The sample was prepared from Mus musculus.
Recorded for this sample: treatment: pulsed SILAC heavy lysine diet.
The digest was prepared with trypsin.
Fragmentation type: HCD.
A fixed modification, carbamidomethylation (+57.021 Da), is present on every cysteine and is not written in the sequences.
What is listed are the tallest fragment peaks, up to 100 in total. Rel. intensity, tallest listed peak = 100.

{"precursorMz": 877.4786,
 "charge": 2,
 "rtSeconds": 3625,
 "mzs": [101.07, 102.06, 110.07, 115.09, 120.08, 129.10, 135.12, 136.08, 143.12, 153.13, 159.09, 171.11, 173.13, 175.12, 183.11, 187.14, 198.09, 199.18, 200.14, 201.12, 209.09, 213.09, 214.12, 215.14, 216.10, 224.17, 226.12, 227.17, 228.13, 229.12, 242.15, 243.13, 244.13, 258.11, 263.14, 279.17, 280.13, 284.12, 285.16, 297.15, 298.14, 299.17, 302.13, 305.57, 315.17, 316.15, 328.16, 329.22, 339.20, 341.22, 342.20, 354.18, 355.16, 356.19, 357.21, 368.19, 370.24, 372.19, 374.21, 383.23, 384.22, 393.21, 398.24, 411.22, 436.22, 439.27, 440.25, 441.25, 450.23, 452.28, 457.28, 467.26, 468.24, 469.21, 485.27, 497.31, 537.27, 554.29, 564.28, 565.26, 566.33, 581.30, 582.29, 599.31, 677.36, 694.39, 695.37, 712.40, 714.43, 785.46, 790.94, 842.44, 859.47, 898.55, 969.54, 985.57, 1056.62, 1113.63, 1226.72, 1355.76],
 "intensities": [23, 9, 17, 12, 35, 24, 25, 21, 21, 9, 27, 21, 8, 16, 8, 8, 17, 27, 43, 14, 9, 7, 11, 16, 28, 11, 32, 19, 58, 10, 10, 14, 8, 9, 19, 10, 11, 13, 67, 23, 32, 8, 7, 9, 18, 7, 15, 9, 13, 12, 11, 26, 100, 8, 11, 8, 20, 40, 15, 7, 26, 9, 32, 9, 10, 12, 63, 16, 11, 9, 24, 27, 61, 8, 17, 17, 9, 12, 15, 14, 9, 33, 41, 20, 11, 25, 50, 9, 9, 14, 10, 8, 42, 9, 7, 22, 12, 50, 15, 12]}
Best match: no reliable match
Neutral mass: 1752.943 Da